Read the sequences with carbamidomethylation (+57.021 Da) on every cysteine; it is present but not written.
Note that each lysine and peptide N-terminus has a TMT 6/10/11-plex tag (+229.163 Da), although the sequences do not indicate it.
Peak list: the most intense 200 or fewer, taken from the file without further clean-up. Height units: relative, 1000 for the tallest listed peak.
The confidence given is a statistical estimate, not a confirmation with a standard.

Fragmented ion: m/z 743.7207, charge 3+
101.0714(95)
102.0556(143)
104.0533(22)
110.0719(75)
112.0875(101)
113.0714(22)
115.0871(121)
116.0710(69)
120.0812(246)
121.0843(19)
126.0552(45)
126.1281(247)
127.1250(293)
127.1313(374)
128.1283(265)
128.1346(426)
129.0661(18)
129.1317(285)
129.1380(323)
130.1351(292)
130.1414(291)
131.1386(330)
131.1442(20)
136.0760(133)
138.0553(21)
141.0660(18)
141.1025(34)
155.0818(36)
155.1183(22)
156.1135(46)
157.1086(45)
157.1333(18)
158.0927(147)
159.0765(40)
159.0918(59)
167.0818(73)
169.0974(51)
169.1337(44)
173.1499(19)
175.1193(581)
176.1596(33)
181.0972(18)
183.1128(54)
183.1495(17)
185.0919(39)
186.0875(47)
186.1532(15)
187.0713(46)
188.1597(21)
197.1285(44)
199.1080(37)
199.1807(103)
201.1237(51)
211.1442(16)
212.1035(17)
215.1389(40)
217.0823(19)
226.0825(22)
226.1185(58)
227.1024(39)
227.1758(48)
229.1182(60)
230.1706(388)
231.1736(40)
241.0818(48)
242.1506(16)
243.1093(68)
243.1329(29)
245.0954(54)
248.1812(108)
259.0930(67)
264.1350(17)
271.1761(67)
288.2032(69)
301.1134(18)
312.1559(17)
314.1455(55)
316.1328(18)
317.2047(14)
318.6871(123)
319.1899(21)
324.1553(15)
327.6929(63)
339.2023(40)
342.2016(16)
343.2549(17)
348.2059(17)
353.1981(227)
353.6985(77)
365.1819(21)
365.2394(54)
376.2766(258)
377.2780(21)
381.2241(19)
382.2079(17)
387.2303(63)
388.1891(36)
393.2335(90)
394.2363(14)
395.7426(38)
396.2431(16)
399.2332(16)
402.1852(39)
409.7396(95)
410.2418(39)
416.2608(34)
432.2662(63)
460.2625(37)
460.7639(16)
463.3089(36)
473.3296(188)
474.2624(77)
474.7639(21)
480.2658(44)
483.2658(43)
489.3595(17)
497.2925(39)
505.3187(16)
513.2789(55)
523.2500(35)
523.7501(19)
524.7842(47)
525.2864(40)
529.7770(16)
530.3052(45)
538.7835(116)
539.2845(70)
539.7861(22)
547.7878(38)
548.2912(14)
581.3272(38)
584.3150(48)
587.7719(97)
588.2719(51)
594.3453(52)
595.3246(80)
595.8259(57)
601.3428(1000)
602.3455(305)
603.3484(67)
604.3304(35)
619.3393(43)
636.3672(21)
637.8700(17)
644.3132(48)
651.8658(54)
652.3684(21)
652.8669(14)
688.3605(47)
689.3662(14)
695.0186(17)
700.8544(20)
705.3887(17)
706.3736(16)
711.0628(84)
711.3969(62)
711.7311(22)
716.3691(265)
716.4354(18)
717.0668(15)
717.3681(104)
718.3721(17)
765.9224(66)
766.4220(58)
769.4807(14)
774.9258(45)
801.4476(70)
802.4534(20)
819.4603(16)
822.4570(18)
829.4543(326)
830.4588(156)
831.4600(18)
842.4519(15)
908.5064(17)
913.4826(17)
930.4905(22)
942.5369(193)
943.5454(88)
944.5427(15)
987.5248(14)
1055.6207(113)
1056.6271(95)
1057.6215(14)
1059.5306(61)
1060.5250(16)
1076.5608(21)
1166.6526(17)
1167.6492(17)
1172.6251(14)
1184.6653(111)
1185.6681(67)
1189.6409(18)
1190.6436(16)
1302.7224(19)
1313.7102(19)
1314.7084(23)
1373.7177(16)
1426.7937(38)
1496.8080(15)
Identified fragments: 175.1193 y1 +R, 288.2032 y2 +L, 416.2608 y3 +Q, 530.3052 y4 +N, 601.3428 y5 +A, 716.3691 y6 +D, 829.4543 y7 +L, 942.5369 y8 +L, 1055.6207 y9 +L, 1184.6653 y10 +E, 1313.7102 y11 +E, 1426.7937 y12 +L, 393.2335 b1 +Y, 480.2658 b2 +S, 636.3672 b3 +R, 318.6871 b3^2, 402.1852 b4^2 +S(+79.97), 523.2500 b6^2 +LE, 587.7719 b7^2 +E, 644.3132 b8^2 +L, 700.8544 b9^2 +L, 157.1086 y1-H2O, 158.0927 y1-NH3, 271.1761 y2-NH3, 399.2332 y3-NH3, 513.2789 y4-NH3, 584.3150 y5-NH3, 1166.6526 y10-H2O, 619.3393 b3-NH3, 705.3887 b4-H3PO4, 353.1981 b4-H3PO4^2, 409.7396 b5-H3PO4^2, 474.2624 b6-H3PO4^2, 1076.5608 b7-H3PO4, 538.7835 b7-H3PO4^2, 1189.6409 b8-H3PO4, 595.3246 b8-H3PO4^2, 1302.7224 b9-H3PO4, 651.8658 b9-H3PO4^2, 765.9224 b11-H3PO4^2, 801.4476 b12-H3PO4^2, 365.2394 a1, 711.0628 precursor-H3PO4^3, 159.0765 internal DA-CO, 186.0875 internal AN, 187.0713 internal DA, 199.1807 internal LL-CO, 201.1237 internal LD-CO, 215.1389 internal LE-CO, 227.1758 internal LL, 229.1182 internal LD, 241.0818 internal EE-H2O, 242.1506 internal QL, 243.1093 internal NQ, 243.1329 internal LE, 259.0930 internal EE, 301.1134 internal DAN, 314.1455 internal ANQ, 342.2016 internal LLD, 101.0714 Imm-Q, 102.0556 Imm-E, 112.0875 Imm-R-NH3, 136.0760 Imm-Y, 230.1706 whole tag, 126.1281 reporter, 127.1250 reporter, 127.1313 reporter, 128.1283 reporter, 128.1346 reporter, 129.1317 reporter, 129.1380 reporter, 130.1351 reporter, 130.1414 reporter, 131.1386 reporter, 131.1442 reporter, 231.1736 whole tag iso1, 319.1899 b3^2 iso1, 353.6985 b4-H3PO4^2 iso1, 394.2363 b1 iso1, 410.2418 b5-H3PO4^2 iso1, 474.7639 b6-H3PO4^2 iso1, 523.7501 b6^2 iso1, 539.2845 b7-H3PO4^2 iso1, 539.7861 b7-H3PO4^2 iso2, 588.2719 b7^2 iso1, 595.8259 b8-H3PO4^2 iso1, 602.3455 y5 iso1, 603.3484 y5 iso2, 652.3684 b9-H3PO4^2 iso1, 652.8669 b9-H3PO4^2 iso2, 711.3969 precursor-H3PO4^3 iso1, 711.7311 precursor-H3PO4^3 iso2, 717.3681 y6 iso1, 718.3721 y6 iso2, 766.4220 b11-H3PO4^2 iso1, 830.4588 y7 iso1, 831.4600 y7 iso2, 943.5454 y8 iso1, 944.5427 y8 iso2, 1056.6271 y9 iso1, 1057.6215 y9 iso2, 1167.6492 y10-H2O iso1, 1185.6681 y10 iso1, 1190.6436 b8-H3PO4 iso1, 1314.7084 y11 iso1
Rank 1: YSRS(+79.97)LEELLLDANQLR (prob. 0.99)
Chemical formula: C91[13C]4H159N25[15N]O33P
Monoisotopic mass: 2228.1405 Da
Precursor mass error: -0.1 ppm
Explained intensity: 76%
Taxon: Homo sapiens
Order not shown by the fragments: none

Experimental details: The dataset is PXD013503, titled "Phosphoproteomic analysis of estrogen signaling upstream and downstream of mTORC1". In terms of species, the sample is from Homo sapiens. Acquired on Q Exactive.